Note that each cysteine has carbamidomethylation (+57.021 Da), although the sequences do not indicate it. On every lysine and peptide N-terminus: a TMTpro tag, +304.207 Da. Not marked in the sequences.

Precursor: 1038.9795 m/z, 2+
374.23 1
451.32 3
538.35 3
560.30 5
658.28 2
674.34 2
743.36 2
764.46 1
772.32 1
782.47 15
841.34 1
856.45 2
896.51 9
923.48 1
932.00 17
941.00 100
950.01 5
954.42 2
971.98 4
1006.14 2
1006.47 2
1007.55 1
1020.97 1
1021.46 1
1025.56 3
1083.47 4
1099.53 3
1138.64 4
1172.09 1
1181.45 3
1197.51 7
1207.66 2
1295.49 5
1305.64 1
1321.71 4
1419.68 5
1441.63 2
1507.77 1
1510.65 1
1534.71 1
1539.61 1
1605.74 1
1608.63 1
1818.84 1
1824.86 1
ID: S(+79.97)ADNS(+79.97)LENPFSK
Match probability: 0.99
Modifications: phosphorylation on S1 and phosphorylation on S5
Theoretical neutral mass: 2075.9463 Da
Precursor error: -0.9 ppm
Intensity explained: 38%
Backbone bonds with an ion: 10 of 11
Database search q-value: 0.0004
Organism: Mus musculus
Precursor neutral mass: 2075.944 Da
Stretches of unproven order: P9-F10
Peaks accounted for: 451.32 (y1) | 538.35 (y2) | 560.30 (b3-H3PO4) | 658.28 (b3) | 674.34 (b4-H3PO4) | 764.46 (y4-H2O) | 772.32 (b4) | 782.47 (y4) | 841.34 (b5-H3PO4) | 896.51 (y5) | 954.42 (b6-H3PO4) | 1007.55 (y6-H2O) | 1025.56 (y6) | 1083.47 (b7-H3PO4) | 1138.64 (y7) | 1181.45 (b7) | 1197.51 (b8-H3PO4) | 1207.66 (y8-H3PO4) | 1295.49 (b8) | 1305.64 (y8) | 1321.71 (y9-H3PO4) | 1419.68 (y9) | 1441.63 (b10-H3PO4) | 1507.77 (y11-H3PO4) | 1534.71 (y10) | 1539.61 (b10) | 1605.74 (y11) | 1608.63 (b11-H2O)

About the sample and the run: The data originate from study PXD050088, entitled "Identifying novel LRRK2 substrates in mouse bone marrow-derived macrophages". organism=Mus musculus. Sample details: material: bone marrow-derived macrophages. Digestion of the proteins employed trypsin. MS2 spectra: CID, acquired on Orbitrap Eclipse.